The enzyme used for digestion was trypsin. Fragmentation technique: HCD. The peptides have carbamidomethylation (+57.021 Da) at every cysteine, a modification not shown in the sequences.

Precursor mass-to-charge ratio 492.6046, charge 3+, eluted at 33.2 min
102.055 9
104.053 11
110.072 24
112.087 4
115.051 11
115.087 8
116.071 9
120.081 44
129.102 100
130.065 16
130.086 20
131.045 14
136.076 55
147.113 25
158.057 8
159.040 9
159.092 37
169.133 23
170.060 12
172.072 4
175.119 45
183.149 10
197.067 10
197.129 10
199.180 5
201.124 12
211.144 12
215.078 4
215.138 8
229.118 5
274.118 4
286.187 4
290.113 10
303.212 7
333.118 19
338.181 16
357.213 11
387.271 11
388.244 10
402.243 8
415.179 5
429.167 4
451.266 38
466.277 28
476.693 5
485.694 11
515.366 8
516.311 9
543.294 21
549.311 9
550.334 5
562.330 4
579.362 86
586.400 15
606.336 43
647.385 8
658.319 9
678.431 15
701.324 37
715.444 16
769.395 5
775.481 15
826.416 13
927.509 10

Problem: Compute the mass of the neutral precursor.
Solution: Neutral mass = 3 × (m/z − 1.00728) = 1474.792 Da.

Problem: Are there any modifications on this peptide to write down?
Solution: Yes. To report: carbamylation on the N-terminus.

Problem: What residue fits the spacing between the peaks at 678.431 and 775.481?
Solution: The gap equals 97.050 and corresponds to proline (P), which has a residue mass of 97.053.

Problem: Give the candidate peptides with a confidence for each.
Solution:
* [+43.0058]-DWKLDPVLYRK	99%

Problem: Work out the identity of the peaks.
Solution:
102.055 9 none
104.053 11 none
110.072 24 none
112.087 4 immonium R-NH3
115.051 11 none
115.087 8 none
116.071 9 none
120.081 44 none
129.102 100 y1-H2O
130.065 16 none
130.086 20 y1-NH3
131.045 14 a1
136.076 55 immonium Y
147.113 25 y1
158.057 8 none
159.040 9 b1
159.092 37 immonium W
169.133 23 none
170.060 12 none
172.072 4 none
175.119 45 none
183.149 10 none
197.067 10 none
197.129 10 none
199.180 5 none
201.124 12 none
211.144 12 none
215.078 4 none
215.138 8 none
229.118 5 none
274.118 4 none
286.187 4 y2-NH3
290.113 10 none
303.212 7 y2
333.118 19 none
338.181 16 none
357.213 11 internal-KLD
387.271 11 none
388.244 10 y6^2
402.243 8 none
415.179 5 none
429.167 4 none
451.266 38 none
466.277 28 y3
476.693 5 none
485.694 11 none
515.366 8 none
516.311 9 none
543.294 21 internal-WKLD
549.311 9 none
550.334 5 none
562.330 4 y4-NH3
579.362 86 y4
586.400 15 none
606.336 43 none
647.385 8 none
658.319 9 none
678.431 15 y5
701.324 37 b5
715.444 16 none
769.395 5 none
775.481 15 y6
826.416 13 none
927.509 10 none

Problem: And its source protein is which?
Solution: Golgi apparatus protein 1 (GLG1, Q92896), residues 556 to 566.